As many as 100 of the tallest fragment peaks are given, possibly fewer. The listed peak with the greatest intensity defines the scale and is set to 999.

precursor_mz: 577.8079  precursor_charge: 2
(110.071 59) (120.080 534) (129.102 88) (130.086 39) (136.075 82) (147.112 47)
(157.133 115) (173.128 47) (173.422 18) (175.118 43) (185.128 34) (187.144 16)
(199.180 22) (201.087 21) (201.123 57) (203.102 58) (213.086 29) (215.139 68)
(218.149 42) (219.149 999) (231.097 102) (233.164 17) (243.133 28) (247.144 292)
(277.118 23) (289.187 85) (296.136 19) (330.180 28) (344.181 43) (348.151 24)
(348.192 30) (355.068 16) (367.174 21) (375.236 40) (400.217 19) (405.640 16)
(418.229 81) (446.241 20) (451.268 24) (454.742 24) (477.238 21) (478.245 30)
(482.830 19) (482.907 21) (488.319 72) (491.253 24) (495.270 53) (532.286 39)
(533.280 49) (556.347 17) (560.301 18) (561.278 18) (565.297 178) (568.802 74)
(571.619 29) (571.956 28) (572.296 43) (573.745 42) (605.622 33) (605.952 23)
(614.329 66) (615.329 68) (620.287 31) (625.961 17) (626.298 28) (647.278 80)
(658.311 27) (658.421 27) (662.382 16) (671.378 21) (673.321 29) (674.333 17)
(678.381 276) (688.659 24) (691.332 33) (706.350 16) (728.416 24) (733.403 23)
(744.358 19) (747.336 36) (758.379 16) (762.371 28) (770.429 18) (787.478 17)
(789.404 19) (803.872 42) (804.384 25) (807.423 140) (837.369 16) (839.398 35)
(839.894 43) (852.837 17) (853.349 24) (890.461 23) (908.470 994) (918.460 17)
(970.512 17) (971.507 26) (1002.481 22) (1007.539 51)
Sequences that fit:
1) FVTELFEAAK | secure
Monoisotopic mass: 1153.6019 Da; Matched intensity: 69%; Cleavages seen: 9 of 9; Precursor neutral mass: 1153.601 Da; Stretches of unproven order: none
Ions assigned: 120.080 (imm. F), 129.102 (y(1)-H2O), 130.086 (y(1)-NH3), 147.112 (y(1)), 201.087 (internal EA), 201.123 (y(2)-NH3), 203.102 (internal TE-CO), 213.086 (internal TE-H2O), 215.139 (internal EL-CO), 218.149 (y(2)), 219.149 (a(2)), 231.097 (internal TE), 243.133 (internal EL), 247.144 (b(2)), 277.118 (internal FE), 289.187 (y(3)), 330.180 (b(3)-H2O), 344.181 (internal TEL), 348.192 (b(3)), 400.217 (y(4)-H2O), 418.229 (y(4)), 454.742 (y(8)^2), 477.238 (b(4)), 491.253 (internal TELF), 495.270 (y(9)-H2O^2), 565.297 (y(5)), 568.802 (parent-H2O^2), 678.381 (y(6)), 807.423 (y(7)), 890.461 (y(8)-H2O), 908.470 (y(8)), 1007.539 (y(9))

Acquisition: Conditions of this sample: material: cell lysate; treatment: vehicle (DMSO); time: 4 h. Proteolysis was carried out with trypsin. For these measurements the instrument was Orbitrap Fusion.